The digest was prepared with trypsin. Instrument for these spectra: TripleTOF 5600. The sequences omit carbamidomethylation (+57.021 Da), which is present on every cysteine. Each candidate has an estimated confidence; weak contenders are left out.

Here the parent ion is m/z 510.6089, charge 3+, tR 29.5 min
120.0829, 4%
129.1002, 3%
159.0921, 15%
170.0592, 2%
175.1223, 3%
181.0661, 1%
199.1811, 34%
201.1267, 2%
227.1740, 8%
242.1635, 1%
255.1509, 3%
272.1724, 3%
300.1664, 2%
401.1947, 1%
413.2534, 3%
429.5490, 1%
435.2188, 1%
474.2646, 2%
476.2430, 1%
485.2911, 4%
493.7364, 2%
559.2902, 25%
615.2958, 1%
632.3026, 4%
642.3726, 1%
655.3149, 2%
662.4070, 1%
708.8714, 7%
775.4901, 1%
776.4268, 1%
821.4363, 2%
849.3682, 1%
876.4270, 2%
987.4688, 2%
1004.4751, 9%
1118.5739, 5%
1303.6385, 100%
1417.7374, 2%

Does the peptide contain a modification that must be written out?
No, there is none to report.

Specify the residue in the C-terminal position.
Arginine, written R.

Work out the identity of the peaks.
159.0921 -> imm. W, 175.1223 -> y1, 199.1811 -> a2, 227.1740 -> b2, 413.2534 -> b3, 435.2188 -> y11+++, 493.7364 -> y9-H2O++, 559.2902 -> y10++, 632.3026 -> y6, 708.8714 -> y12++, 1004.4751 -> y9, 1303.6385 -> y11

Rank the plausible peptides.
LIWLESRPSESGR (99%)